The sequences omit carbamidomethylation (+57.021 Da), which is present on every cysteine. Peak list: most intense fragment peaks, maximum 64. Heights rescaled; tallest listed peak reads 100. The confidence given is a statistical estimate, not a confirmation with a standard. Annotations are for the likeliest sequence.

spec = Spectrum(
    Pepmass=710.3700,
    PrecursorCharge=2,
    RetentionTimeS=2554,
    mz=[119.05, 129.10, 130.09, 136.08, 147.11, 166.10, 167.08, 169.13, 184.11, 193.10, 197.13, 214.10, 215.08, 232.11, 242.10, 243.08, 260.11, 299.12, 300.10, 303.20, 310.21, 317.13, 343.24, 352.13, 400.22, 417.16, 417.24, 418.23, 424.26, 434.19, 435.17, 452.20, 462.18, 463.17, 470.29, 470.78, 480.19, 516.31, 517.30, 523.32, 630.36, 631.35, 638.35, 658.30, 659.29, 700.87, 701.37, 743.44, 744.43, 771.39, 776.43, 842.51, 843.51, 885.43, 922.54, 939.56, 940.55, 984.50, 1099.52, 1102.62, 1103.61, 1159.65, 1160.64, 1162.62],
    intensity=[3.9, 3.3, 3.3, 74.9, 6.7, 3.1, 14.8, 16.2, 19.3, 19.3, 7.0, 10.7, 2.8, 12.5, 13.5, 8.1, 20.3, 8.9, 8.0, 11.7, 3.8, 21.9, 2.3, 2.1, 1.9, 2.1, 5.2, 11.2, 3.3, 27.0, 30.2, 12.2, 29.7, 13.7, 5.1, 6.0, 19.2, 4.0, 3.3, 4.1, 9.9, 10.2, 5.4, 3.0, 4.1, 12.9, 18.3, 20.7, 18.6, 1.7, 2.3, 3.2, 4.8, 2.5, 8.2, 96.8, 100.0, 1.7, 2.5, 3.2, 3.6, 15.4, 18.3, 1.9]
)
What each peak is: 939.56 (y9), 136.08 (Imm-Y), 462.18 (b4-H2O), 317.13 (b3), 743.44 (y7), 260.11 (b2), 480.19 (b4), 701.37 (precursor-NH3²⁺), 169.13 (internal-PV-CO), 1159.65 (y11), 242.10 (b2-H2O), 700.87 (precursor-H2O²⁺), 232.11 (a2), 452.20 (a4), 303.20 (y3), 630.36 (y6), 299.12 (b3-H2O), 922.54 (y9-NH3), 243.08 (b2-NH3), 300.10 (b3-NH3), 197.13 (internal-PV), 147.11 (y1), 417.24 (y4), 470.29 (y9²⁺), 843.51 (y8 iso1), 523.32 (internal-PVLNV), 659.29 (b6-NH3), 516.31 (y5), 310.21 (internal-PVL), 130.09 (y1-NH3), 424.26 (internal-PVLN), 129.10 (y1-H2O), 1102.62 (y10), 842.51 (y8), 658.30 (b6-H2O), 1099.52 (b10-NH3), 885.43 (b8-H2O), 352.13 (internal-MGY), 400.22 (y4-NH3), 771.39 (b7-H2O), 984.50 (b9-H2O)
Top hit: QMGYPVLNVNGVK selected as M+1
Match confidence: highly likely, 85%
Competing matches: n/a
Modifications: none; Calculated monoisotopic mass: 1417.7388 Da; Species: Homo sapiens; Observed mass: 1418.725 Da (M+1 peak)

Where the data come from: Sample: Homo sapiens. Digest: trypsin. Peptide fragmentation: HCD.